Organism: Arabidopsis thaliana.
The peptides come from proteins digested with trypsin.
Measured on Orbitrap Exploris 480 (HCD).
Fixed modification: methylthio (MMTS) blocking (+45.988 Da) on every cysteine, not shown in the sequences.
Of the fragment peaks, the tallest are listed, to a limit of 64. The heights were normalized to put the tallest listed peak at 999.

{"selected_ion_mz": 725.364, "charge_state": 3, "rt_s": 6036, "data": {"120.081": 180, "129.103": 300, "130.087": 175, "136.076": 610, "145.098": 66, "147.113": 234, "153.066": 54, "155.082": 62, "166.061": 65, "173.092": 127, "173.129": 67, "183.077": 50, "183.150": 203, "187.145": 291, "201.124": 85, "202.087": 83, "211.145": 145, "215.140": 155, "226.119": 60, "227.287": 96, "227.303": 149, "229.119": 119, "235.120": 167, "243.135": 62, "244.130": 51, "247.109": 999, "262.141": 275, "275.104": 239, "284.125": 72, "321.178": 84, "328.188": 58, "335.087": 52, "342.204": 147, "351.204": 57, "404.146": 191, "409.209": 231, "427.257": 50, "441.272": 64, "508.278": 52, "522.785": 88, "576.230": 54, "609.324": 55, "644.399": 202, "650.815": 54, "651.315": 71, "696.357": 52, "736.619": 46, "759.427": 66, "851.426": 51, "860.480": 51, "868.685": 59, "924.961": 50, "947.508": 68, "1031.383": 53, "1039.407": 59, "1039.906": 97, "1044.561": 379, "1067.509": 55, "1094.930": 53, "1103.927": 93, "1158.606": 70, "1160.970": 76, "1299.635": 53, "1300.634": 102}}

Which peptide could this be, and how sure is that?
IDIVVCNAAANPSTDPILSSK (prob. 0.99)

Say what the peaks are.
- 1044.56: y10
- 129.10: y1-H2O
- 147.11: y1
- 644.40: y6
- 130.09: y1-NH3
- 342.20: b3
- 229.12: b2
- 522.79: y10^2
- 201.12: a2
- 321.18: y3
- 1158.61: y11
- 947.51: y9
- 759.43: y7
- 441.27: b4
- 328.19: internal DIV
- 335.09: internal CNA
- 860.48: y8
- 427.26: internal DIVV

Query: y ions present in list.
y1, y3, y6, y7, y8, y9, y10 and y11.

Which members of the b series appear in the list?
b2, b3 and b4.

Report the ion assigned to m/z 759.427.
The ion y7 accounts for m/z 759.427: the last 7 residues (DPILSSK), charge 1+.

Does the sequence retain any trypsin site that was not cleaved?
No, none.